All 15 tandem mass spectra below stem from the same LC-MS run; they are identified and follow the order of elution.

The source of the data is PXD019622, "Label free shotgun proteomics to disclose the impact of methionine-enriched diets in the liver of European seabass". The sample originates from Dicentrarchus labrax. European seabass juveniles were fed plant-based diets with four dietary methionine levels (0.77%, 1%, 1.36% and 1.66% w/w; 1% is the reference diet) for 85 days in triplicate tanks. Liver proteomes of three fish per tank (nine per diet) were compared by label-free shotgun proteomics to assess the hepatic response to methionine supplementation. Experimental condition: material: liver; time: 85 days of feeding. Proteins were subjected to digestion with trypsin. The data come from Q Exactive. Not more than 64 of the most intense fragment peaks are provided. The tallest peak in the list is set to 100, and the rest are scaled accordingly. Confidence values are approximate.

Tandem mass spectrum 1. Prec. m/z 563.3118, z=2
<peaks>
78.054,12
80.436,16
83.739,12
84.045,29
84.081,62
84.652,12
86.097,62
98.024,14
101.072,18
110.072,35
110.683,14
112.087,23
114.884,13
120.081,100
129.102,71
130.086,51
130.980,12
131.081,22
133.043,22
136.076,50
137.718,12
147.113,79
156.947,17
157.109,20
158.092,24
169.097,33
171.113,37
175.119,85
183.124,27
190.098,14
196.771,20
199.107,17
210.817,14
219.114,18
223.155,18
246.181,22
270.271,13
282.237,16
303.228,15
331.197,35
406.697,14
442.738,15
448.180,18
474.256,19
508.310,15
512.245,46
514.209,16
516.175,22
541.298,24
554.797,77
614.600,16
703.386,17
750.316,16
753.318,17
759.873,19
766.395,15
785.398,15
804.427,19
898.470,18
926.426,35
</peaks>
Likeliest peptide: RAIYQATFR
Estimated probability: 98%
Cleavages seen: 5 of 8; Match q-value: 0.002; Neutral mass: 1124.609 Da
Ions assigned: 84.05 [immonium Q-NH3]; 86.10 [immonium L/I]; 101.07 [immonium Q]; 112.09 [immonium R-NH3]; 120.08 [immonium F]; 136.08 [immonium Y]; 157.11 [y1-H2O]; 158.09 [y1-NH3]; 175.12 [y1]; 554.80 [precursor-NH3(2+)]; 703.39 [b6]; 785.40 [y6]; 804.43 [b7]; 898.47 [y7]

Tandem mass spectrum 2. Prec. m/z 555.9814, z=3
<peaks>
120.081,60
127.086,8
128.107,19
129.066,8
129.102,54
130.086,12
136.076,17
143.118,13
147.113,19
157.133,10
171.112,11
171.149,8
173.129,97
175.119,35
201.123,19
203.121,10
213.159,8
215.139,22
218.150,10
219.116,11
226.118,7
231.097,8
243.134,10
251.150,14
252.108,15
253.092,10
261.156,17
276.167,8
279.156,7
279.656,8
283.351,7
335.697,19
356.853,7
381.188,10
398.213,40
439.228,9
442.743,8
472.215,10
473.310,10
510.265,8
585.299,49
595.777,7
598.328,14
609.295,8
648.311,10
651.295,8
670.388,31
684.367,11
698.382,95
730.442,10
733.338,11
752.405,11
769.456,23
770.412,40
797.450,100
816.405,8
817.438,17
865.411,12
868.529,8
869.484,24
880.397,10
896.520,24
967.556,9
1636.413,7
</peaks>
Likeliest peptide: ADRELIVVATSIHNK
Estimated probability: 99%
Cleavages seen: 10 of 14; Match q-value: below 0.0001; Neutral mass: 1664.922 Da
Ions assigned: 129.10 [y1-H2O]; 130.09 [y1-NH3]; 147.11 [y1]; 261.16 [y2]; 381.19 [y3-NH3]; 398.21 [y3]; 439.23 [internal TSIH]; 472.22 [b4]; 585.30 [b5]; 598.33 [y5]; 670.39 [a6]; 698.38 [b6]; 752.41 [y7-H2O]; 769.46 [a7]; 770.41 [y7]; 797.45 [b7]; 868.53 [a8]; 869.48 [y8]; 896.52 [b8]; 967.56 [b9]

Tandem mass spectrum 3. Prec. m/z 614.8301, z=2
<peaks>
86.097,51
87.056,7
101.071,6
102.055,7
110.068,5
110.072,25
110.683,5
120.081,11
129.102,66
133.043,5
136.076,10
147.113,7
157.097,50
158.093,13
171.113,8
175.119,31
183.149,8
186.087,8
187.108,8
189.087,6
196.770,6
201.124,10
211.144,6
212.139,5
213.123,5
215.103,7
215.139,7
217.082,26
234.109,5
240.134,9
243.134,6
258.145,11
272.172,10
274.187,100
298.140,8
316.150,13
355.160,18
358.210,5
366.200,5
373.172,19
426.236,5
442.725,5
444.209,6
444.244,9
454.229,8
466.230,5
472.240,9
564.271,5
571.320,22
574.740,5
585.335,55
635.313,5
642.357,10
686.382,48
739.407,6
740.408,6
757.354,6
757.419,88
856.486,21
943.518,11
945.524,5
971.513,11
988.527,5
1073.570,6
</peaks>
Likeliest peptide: GVTDVATPVDVR
Estimated probability: 99%
Cleavages seen: 8 of 11; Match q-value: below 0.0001; Neutral mass: 1227.646 Da
Ions assigned: 129.10 [a2]; 157.10 [b2]; 158.09 [y1-NH3]; 171.11 [internal VA]; 175.12 [y1]; 187.11 [internal DV-CO]; 189.09 [internal TD-CO]; 201.12 [internal VT]; 215.10 [internal DV]; 217.08 [internal TD]; 240.13 [b3-H2O]; 258.15 [b3]; 274.19 [y2]; 298.14 [internal VTD-H2O]; 316.15 [internal VTD]; 355.16 [b4-H2O]; 373.17 [b4]; 444.24 [a5]; 454.23 [b5-H2O]; 472.24 [b5]; 585.34 [y5]; 686.38 [y6]; 739.41 [y7-H2O]; 757.42 [y7]; 856.49 [y8]; 971.51 [y9]

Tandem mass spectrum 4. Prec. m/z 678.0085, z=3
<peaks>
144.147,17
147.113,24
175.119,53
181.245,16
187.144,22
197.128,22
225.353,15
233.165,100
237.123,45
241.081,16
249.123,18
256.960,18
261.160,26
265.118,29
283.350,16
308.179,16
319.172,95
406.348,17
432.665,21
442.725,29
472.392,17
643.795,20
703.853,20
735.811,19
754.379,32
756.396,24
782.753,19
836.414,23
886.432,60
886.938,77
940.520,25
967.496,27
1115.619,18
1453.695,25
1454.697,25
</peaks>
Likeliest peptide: LFTYTYSTAPRPSIDGSR
Estimated probability: 90%
Cleavages seen: 5 of 17; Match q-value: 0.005; Neutral mass: 2031.004 Da
Ions assigned: 175.12 [y1]; 233.17 [a2]; 261.16 [b2]; 319.17 [y3]; 703.85 [y13(2+)]; 754.38 [y14(2+)]; 886.43 [y16(2+)]; 886.94 [y16(2+) isotope]; 967.50 [y9-NH3]

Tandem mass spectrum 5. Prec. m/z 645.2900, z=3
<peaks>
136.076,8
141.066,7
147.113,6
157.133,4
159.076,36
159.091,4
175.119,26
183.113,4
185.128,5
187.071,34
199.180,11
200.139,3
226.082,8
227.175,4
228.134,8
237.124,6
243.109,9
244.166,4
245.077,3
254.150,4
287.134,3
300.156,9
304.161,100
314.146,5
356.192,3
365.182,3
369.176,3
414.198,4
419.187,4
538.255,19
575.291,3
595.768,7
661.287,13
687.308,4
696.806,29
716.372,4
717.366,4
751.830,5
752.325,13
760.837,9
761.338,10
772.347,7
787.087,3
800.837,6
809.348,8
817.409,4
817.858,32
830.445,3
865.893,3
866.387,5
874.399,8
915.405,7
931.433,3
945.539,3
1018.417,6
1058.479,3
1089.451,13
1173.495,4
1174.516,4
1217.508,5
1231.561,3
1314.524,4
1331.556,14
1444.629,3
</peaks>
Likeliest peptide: DALNQAMDEELERDER
Estimated probability: 99%
Cleavages seen: 12 of 15; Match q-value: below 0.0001; Neutral mass: 1932.848 Da
Ions assigned: 157.13 [internal AL-CO]; 159.08 [a2]; 175.12 [y1]; 185.13 [internal AL]; 187.07 [b2]; 200.14 [internal LN-CO]; 228.13 [internal LN]; 243.11 [internal NQ]; 245.08 [internal DE]; 287.13 [y2-NH3]; 300.16 [b3]; 304.16 [y2]; 314.15 [internal NQA]; 356.19 [internal LNQ]; 414.20 [b4]; 419.19 [y3]; 538.26 [y8(2+)]; 575.29 [y4]; 595.77 [y9(2+)]; 661.29 [y10(2+)]; 687.31 [y5-NH3]; 696.81 [y11(2+)]; 751.83 [y12-H2O(2+)]; 752.33 [y12-NH3(2+)]; 760.84 [y12(2+)]; 761.34 [y12(2+) isotope]; 809.35 [y13-NH3(2+)]; 817.41 [y6]; 817.86 [y13(2+)]; 865.89 [y14-NH3(2+)]; 874.40 [y14(2+)]; 1058.48 [y8-NH3]; 1173.50 [y9-NH3]

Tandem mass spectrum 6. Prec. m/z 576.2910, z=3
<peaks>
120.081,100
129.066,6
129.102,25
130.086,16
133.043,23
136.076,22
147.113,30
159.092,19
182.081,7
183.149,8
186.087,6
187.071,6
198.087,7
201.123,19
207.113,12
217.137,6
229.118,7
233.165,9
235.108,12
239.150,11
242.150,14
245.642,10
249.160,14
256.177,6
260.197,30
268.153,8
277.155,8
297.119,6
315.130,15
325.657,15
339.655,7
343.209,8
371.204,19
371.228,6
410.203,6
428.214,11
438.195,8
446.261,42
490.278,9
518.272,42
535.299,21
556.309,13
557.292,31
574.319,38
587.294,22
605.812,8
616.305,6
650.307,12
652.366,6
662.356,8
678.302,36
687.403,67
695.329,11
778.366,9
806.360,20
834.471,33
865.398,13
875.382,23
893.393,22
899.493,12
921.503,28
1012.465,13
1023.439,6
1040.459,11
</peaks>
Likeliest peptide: VRDFC[Carbamidomethyl]QSFLQGELK
Estimated probability: 99%
Cleavages seen: 11 of 13; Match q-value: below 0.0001; Neutral mass: 1725.851 Da
Ions assigned: 120.08 [b2-NH3(2+)]; 129.10 [y1-H2O]; 130.09 [y1-NH3]; 133.04 [immonium C(cam)]; 147.11 [y1]; 186.09 [internal QG]; 187.07 [internal GE]; 207.11 [internal SF-CO]; 235.11 [internal SF]; 239.15 [b2-NH3]; 242.15 [internal LQ]; 256.18 [b2]; 260.20 [y2]; 297.12 [internal QGE-H2O]; 315.13 [internal QGE]; 339.66 [b5(2+)]; 343.21 [a3]; 371.20 [b3]; 371.23 [y3-H2O]; 428.21 [internal LQGE]; 438.20 [b7-H2O(2+)]; 446.26 [y4]; 490.28 [a4]; 518.27 [b4]; 556.31 [y5-H2O]; 557.29 [y5-NH3]; 574.32 [y5]; 650.31 [a5]; 678.30 [b5]; 687.40 [y6]; 778.37 [a6]; 806.36 [b6]; 834.47 [y7]; 865.40 [a7]; 875.38 [b7-H2O]; 893.39 [b7]; 921.50 [y8]; 1012.47 [a8]; 1023.44 [b8-NH3]; 1040.46 [b8]

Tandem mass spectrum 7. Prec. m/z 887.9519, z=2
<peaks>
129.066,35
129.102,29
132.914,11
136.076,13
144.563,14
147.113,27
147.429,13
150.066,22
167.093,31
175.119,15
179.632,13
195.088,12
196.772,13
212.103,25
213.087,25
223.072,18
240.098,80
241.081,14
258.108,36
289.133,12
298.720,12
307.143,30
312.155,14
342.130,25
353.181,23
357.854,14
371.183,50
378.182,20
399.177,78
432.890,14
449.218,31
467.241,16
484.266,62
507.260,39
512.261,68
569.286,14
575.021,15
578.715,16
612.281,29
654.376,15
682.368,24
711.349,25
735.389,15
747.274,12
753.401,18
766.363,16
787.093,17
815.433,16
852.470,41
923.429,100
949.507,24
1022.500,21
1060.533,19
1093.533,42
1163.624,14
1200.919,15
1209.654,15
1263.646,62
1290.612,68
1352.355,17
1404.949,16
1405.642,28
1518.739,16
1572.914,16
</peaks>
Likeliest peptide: GFGHIGIAVPDVYAAC[Carbamidomethyl]K
Estimated probability: 99%
Cleavages seen: 12 of 16; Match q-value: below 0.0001; Neutral mass: 1773.889 Da
Ions assigned: 129.10 [y1-H2O]; 136.08 [immonium Y]; 147.11 [y1]; 167.09 [internal GH-CO]; 195.09 [internal GH]; 213.09 [internal PD]; 289.13 [y2-H2O]; 307.14 [y2]; 312.16 [internal VPD]; 371.18 [a4]; 378.18 [y3]; 399.18 [b4]; 449.22 [y4]; 484.27 [a5]; 512.26 [b5]; 569.29 [b6]; 612.28 [y5]; 654.38 [a7]; 682.37 [b7]; 711.35 [y6]; 735.39 [b8-H2O]; 753.40 [b8]; 852.47 [b9]; 923.43 [y8]; 1022.50 [y9]; 1093.53 [y10]; 1163.62 [b12]; 1263.65 [y12]
Probable co-eluting peptide: EQLDPDELETVTMQK, 2+, precursor 888.42. Ions: 258.11 [b2]; 507.26 [y4]; 949.51 [y8]; 1405.64 [y12]; 1518.74 [y13]

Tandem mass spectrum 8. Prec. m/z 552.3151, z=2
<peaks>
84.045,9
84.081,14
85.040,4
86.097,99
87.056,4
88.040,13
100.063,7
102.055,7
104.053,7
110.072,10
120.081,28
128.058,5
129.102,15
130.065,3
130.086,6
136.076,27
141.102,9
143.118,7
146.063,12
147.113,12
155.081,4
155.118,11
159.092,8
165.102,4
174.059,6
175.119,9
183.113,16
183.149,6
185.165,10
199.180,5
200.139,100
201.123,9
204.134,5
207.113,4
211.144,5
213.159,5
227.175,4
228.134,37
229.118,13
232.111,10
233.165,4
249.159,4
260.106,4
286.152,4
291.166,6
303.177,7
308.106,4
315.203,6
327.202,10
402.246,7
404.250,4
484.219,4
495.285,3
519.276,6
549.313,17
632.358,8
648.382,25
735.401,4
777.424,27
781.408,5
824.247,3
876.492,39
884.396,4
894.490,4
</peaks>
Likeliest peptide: NIVEVFVAGR
Estimated probability: 99%
Cleavages seen: 7 of 9; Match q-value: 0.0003; Neutral mass: 1102.616 Da
Ions assigned: 84.05 [immonium E-H2O]; 86.10 [immonium L/I]; 87.06 [a1]; 102.06 [immonium E]; 120.08 [immonium F]; 175.12 [y1]; 185.17 [internal IV-CO]; 200.14 [a2]; 201.12 [internal VE-CO]; 213.16 [internal IV]; 228.13 [b2]; 229.12 [internal VE]; 286.15 [y3-NH3]; 303.18 [y3]; 327.20 [b3]; 402.25 [y4]; 549.31 [y5]; 648.38 [y6]; 777.42 [y7]; 876.49 [y8]

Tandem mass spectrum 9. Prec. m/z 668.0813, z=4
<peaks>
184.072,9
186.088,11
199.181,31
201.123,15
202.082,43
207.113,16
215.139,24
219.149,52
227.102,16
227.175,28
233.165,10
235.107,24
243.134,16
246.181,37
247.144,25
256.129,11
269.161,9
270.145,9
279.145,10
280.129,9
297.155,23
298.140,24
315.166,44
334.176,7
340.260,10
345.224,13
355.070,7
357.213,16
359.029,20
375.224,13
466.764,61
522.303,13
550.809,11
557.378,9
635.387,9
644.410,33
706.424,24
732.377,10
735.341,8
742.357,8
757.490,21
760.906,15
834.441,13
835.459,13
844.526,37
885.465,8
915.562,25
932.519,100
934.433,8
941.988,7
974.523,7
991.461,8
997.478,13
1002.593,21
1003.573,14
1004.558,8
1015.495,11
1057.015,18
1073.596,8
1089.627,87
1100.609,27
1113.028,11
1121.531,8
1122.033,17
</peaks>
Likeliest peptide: NSLLEDDNTFHLVRPADEIDEVK
Estimated probability: 99%
Cleavages seen: 11 of 22; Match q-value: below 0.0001; Neutral mass: 2668.296 Da
Ions assigned: 184.07 [b2-H2O]; 202.08 [b2]; 246.18 [y2]; 297.16 [b3-H2O]; 298.14 [b3-NH3]; 315.17 [b3]; 357.21 [y3-H2O]; 375.22 [y3]; 732.38 [y6]; 760.91 [y13(2+)]; 834.44 [y14(2+)]; 941.99 [y16(2+)]; 997.48 [y9-H2O]; 1015.50 [y9]; 1057.02 [y18(2+)]; 1113.03 [y19-NH3(2+)]; 1121.53 [y19(2+)]; 1122.03 [y19(2+) isotope]

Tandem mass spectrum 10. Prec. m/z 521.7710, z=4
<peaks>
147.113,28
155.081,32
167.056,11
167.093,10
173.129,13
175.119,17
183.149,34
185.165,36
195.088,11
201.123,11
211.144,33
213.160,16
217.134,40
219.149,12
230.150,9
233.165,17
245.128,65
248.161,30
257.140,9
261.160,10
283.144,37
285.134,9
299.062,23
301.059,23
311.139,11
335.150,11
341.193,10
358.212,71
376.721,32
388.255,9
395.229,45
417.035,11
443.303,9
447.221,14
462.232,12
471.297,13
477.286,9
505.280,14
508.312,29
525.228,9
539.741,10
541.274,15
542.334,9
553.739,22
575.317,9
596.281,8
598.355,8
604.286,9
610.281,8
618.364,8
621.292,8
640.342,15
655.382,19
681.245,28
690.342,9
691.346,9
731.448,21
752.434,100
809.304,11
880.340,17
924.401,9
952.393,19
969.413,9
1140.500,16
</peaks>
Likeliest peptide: GPSSESMHVGHLIPFIFTK
Estimated probability: 99%
Cleavages seen: 10 of 18; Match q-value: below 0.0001; Neutral mass: 2083.055 Da
Ions assigned: 147.11 [y1]; 155.08 [b2]; 230.15 [y2-H2O]; 248.16 [y2]; 311.14 [b4-H2O]; 358.21 [internal IPF]; 376.72 [y6(2+)]; 395.23 [y3]; 471.30 [internal LIPF]; 505.28 [internal PFIF]; 508.31 [y4]; 553.74 [b11(2+)]; 610.28 [b12(2+)]; 655.38 [y5]; 752.43 [y6]; 969.41 [b10]

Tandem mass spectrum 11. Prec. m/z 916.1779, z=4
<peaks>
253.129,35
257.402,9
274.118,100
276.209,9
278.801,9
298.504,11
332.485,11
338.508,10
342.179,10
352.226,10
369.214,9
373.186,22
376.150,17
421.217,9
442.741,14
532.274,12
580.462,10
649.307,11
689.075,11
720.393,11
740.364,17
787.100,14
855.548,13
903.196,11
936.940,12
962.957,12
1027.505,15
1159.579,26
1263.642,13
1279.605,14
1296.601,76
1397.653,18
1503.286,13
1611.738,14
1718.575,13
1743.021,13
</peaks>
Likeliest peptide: SWVNQMETQTGEASKLPYDVTPEQAMAHEEVR
Estimated probability: 90%
Cleavages seen: 8 of 31; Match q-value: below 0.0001; Neutral mass: 3660.682 Da
Ions assigned: 274.12 [b2]; 342.18 [internal VNQ]; 373.19 [b3]; 376.15 [internal PYD]; 532.27 [y4]; 740.36 [y6]; 1279.61 [y23(2+)]; 1296.60 [y11]; 1397.65 [y12]; 1611.74 [y14]

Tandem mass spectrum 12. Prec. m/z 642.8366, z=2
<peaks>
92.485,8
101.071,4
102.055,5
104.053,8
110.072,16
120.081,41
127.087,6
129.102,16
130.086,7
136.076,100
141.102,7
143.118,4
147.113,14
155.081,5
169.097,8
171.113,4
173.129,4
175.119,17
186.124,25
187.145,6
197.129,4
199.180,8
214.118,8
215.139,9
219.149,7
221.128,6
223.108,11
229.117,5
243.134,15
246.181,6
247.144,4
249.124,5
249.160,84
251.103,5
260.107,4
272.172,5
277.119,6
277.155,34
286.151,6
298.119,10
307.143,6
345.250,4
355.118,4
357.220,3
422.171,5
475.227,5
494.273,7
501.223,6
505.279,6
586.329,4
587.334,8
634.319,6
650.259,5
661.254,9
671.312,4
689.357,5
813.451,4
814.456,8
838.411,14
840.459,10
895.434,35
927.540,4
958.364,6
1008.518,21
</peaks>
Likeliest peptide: YLLGGFEC[Carbamidomethyl]VVK
Estimated probability: 99%
Cleavages seen: 8 of 10; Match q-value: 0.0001; Neutral mass: 1283.659 Da
Ions assigned: 102.06 [immonium E]; 120.08 [immonium F]; 129.10 [y1-H2O]; 130.09 [y1-NH3]; 136.08 [immonium Y]; 143.12 [internal LG-CO]; 147.11 [y1]; 171.11 [internal LG]; 246.18 [y2]; 249.12 [internal FE-CO]; 249.16 [a2]; 260.11 [internal C[Carbamidomethyl]V]; 277.12 [internal FE]; 277.16 [b2]; 345.25 [y3]; 505.28 [y4]; 634.32 [y5]; 838.41 [y7]; 895.43 [y8]; 1008.52 [y9]

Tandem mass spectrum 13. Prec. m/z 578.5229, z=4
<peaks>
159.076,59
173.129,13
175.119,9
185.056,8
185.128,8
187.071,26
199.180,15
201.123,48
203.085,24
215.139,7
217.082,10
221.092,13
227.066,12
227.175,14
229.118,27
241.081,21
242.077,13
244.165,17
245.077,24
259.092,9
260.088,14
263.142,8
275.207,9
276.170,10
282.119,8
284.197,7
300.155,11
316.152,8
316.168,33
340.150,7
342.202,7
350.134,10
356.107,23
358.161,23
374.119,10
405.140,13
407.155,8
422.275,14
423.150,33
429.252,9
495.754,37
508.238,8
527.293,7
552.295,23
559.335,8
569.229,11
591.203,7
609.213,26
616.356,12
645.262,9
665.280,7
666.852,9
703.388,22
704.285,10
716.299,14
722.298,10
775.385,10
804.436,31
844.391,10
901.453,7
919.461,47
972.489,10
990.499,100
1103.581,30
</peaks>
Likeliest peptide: DAYGSDIEEDIIADTSGHFKK
Estimated probability: 99%
Cleavages seen: 14 of 20; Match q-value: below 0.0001; Neutral mass: 2310.062 Da
Ions assigned: 159.08 [a2]; 185.13 [internal IA]; 187.07 [b2]; 199.18 [internal II-CO]; 201.12 [internal DI-CO]; 217.08 [internal DT]; 221.09 [internal YG]; 227.07 [internal ED-H2O]; 227.18 [internal II]; 229.12 [internal DI]; 241.08 [internal EE-H2O]; 242.08 [internal GSD-H2O]; 245.08 [internal ED]; 259.09 [internal EE]; 260.09 [internal GSD]; 275.21 [y2]; 276.17 [internal FK]; 282.12 [internal SGH]; 300.16 [internal IAD]; 316.15 [internal SDI]; 340.15 [internal DIE-H2O]; 342.20 [internal DII]; 350.13 [b3]; 356.11 [internal EED-H2O]; 358.16 [internal DIE]; 374.12 [internal EED]; 407.16 [b4]; 422.28 [y3]; 423.15 [internal YGSD]; 495.75 [y9(2+)]; 552.30 [y10(2+)]; 559.34 [y4]; 591.20 [b6-H2O]; 609.21 [b6]; 616.36 [y5]; 703.39 [y6]; 704.29 [b7-H2O]; 722.30 [b7]; 804.44 [y7]; 901.45 [y8-H2O]; 919.46 [y8]; 972.49 [y9-H2O]; 990.50 [y9]; 1103.58 [y10]

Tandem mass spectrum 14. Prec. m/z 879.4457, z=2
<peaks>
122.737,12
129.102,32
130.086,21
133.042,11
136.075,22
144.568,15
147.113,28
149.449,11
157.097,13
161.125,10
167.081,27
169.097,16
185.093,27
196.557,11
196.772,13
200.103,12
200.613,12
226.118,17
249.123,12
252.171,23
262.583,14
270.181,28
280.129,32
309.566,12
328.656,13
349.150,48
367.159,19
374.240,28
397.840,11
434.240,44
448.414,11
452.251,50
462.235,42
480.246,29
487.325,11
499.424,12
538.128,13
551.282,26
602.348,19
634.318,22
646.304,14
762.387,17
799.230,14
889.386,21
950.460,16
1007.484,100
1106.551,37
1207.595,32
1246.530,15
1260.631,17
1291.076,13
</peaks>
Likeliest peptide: [Gln->pyro-Glu]-QAPSIATVGSTC[Carbamidomethyl]DLNLK
Estimated probability: 90%
Cleavages seen: 12 of 16; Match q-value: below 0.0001; Neutral mass: 1756.877 Da
Ions assigned: 129.10 [y1-H2O]; 130.09 [y1-NH3]; 133.04 [immonium C(cam)]; 147.11 [y1]; 157.10 [internal VG]; 167.08 [internal PS-H2O]; 169.10 [internal AP]; 185.09 [internal PS]; 280.13 [b3]; 349.15 [b4-H2O]; 367.16 [b4]; 374.24 [y3]; 452.25 [a5]; 462.24 [b5-H2O]; 480.25 [b5]; 487.33 [y4]; 551.28 [b6]; 602.35 [y5]; 634.32 [b7-H2O]; 762.39 [y6]; 950.46 [y8]; 1007.48 [y9]; 1106.55 [y10]; 1207.60 [y11]; 1260.63 [y12-H2O]

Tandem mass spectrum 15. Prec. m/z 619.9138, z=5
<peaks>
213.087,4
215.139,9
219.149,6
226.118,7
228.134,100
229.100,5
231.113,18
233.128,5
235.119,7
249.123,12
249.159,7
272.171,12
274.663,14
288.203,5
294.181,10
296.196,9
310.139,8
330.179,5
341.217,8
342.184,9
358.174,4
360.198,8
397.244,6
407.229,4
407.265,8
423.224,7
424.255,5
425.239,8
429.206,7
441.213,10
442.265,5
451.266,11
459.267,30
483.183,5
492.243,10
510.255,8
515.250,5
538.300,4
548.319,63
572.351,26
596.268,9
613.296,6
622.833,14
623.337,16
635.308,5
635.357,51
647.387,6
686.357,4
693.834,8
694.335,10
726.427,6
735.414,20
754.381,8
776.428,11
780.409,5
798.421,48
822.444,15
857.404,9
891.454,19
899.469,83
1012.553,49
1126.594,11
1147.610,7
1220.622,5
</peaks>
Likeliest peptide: EFVTAPHWAHLDIAGVMSNKDEVPYLR
Estimated probability: 90%
Cleavages seen: 9 of 26; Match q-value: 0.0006; Neutral mass: 3094.533 Da
Ions assigned: 249.12 [a2]; 274.66 [y4(2+)]; 288.20 [y2]; 358.17 [b3-H2O]; 451.27 [y3]; 548.32 [y4]; 647.39 [y5]; 686.36 [y18(3+)]; 693.83 [b12-H2O(2+)]; 694.34 [b12-H2O(2+) isotope]; 754.38 [y13(2+)]; 776.43 [y6]; 891.45 [y7]; 1220.62 [y10]